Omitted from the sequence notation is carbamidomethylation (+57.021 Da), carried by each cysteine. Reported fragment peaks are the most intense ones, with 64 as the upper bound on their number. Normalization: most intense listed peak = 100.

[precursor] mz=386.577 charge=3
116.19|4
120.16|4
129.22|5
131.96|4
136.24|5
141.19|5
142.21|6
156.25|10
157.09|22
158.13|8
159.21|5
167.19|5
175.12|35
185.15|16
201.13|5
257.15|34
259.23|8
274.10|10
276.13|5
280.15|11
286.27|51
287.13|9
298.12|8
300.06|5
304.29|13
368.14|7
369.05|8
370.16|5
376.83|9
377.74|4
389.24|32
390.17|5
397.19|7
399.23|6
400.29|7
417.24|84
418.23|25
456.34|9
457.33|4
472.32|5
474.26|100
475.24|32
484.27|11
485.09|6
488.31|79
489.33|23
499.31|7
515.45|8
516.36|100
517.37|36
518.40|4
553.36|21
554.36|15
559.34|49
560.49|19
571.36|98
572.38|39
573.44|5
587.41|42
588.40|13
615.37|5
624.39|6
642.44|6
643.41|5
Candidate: RFLVAPSLVR (secure, 99%)
Chemical formula: C54H92N16O12; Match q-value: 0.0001; Residues the ladder does not order: R1-F2, S7-L8
Ion assignments:
175.12,y1 +R
274.10,y2 +V
474.26,y4 +SL
571.36,y5 +P
286.27,y5(2+)
642.44,y6 +A
304.29,b2 +RF
417.24,b3 +L
516.36,b4 +V
587.41,b5 +A
157.09,y1-H2O
456.34,y4-H2O
553.36,y5-H2O
399.23,b3-H2O
400.29,b3-NH3
499.31,b4-NH3
389.24,a3
120.16,immonium F
418.23,b3 13C
475.24,y4 13C
517.37,b4 13C
572.38,y5 13C
588.40,b5 13C

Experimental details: Biological source: Methylorubrum extorquens PA1. The sample: strain: PA1; material: bacterial cells; setting: in planta (Arabidopsis thaliana phyllosphere). Peptides were produced with trypsin as the protease. The instrument was Orbitrap Fusion, and the fragmentation method was HCD. Fragment tolerance: 0.5 m/z.